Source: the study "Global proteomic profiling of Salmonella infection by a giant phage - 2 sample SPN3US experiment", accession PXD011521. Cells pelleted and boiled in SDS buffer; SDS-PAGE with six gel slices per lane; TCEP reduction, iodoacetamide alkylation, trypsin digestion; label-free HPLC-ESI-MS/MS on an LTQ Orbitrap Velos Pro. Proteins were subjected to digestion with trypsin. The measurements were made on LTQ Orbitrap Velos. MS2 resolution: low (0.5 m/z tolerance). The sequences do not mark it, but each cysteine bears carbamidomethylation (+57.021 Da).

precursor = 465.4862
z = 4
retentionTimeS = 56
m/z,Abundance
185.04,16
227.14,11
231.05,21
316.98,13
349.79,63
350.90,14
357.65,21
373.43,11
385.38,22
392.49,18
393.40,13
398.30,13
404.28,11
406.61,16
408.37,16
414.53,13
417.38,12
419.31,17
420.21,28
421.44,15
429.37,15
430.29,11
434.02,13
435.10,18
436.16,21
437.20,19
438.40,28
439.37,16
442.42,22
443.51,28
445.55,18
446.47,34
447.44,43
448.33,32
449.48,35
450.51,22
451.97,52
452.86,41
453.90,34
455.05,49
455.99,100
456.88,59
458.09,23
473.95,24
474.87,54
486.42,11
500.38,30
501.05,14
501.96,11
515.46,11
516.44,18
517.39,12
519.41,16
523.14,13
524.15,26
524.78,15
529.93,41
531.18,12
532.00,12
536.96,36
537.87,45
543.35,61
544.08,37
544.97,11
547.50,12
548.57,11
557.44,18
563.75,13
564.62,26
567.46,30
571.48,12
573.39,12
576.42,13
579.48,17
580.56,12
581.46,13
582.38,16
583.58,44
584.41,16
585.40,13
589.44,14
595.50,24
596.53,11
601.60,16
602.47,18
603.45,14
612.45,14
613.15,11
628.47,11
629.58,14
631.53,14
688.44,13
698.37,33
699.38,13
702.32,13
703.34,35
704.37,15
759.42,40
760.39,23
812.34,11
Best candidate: DDENKPLVYAP[Oxidation]GLHFK - tentative, 40%; else DDENKPLVYAPGLH[Oxidation]FK - speculative, 15%; else none of these - tentative, 45%
The doubt is over which residue is modified.
Neutral mass: 1857.916 Da
Peak annotations (top candidate):
- 231.05: b2+
- 474.87: y8++
- 537.87: b9++
- 544.08: y4+ or y14+++
- 573.39: b10++
- 812.34: b7+